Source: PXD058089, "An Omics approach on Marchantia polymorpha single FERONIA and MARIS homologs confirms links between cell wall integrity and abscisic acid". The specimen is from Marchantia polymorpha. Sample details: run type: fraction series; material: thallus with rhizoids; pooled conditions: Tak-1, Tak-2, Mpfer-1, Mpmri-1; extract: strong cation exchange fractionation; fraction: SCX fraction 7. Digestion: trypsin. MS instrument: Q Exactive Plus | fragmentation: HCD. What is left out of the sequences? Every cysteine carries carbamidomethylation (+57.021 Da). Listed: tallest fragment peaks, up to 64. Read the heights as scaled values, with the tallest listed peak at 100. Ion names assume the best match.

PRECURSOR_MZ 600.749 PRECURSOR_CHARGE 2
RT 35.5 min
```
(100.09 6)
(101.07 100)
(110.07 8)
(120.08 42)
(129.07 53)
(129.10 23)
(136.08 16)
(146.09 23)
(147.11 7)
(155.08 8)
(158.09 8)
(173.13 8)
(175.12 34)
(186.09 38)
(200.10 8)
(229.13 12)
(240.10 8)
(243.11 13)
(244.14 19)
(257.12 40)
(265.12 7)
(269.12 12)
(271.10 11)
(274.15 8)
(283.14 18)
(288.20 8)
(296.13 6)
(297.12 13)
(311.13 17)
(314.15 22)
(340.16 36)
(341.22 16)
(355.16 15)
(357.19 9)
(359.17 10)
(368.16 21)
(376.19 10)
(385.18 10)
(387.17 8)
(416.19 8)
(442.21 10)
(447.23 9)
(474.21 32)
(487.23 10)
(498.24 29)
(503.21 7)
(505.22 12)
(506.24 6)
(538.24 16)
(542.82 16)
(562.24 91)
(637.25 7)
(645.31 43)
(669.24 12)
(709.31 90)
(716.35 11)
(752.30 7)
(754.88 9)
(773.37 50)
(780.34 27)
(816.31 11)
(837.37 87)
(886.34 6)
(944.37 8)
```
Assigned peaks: 175.12 = y1 | 669.24 = y5 | 816.31 = y6 | 944.37 = y8 | 129.07 = b2 | 257.12 = b3 | 314.15 = b4 | 385.18 = b5 | 158.09 = y1-NH3 | 240.10 = b3-NH3 | 296.13 = b4-H2O | 297.12 = b4-NH3 | 368.16 = b5-NH3 | 101.07 = a2 | 229.13 = a3 | 357.19 = a5 | 243.11 = int GQG | 120.08 = immonium F
ID: AGQGAFGNM(diox)CR
Conf.: 85%
Competing matches: something unlisted, 15%
Elemental formula: C46H73N17O17S2; Share of listed intensity explained: 31%; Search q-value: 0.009; Observed mass: 1199.483 Da